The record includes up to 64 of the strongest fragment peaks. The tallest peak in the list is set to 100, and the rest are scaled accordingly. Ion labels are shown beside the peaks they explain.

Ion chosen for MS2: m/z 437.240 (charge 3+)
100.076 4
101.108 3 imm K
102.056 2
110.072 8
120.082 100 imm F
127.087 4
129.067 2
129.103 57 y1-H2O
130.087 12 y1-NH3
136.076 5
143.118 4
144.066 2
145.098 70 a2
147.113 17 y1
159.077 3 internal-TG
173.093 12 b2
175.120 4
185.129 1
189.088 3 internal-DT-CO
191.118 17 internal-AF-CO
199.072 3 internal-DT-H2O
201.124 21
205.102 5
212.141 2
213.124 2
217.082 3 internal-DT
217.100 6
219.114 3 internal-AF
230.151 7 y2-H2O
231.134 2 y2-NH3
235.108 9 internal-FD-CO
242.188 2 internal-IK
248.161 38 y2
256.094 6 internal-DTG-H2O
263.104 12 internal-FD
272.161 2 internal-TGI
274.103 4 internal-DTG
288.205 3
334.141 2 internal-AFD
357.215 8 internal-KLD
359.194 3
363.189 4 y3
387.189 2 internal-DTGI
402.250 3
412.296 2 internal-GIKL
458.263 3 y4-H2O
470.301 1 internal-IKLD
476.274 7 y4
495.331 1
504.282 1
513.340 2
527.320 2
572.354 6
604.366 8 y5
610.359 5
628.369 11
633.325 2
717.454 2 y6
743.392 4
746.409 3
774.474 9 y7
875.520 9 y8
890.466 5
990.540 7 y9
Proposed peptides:
#1 TAFDTGIKLDTK (99%)
Mods: none; Molecular formula: C58H96N14O20; Matched intensity: 78%; Backbone bonds with an ion: 10 of 11; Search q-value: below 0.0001; Order not fixed by the main ion series: T1-A2

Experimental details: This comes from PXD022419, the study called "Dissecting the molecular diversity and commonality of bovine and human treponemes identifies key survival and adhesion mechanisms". Sample conditions: material: cell pellet. The enzyme used for digestion was trypsin. What were the spectra measured on? Q Exactive.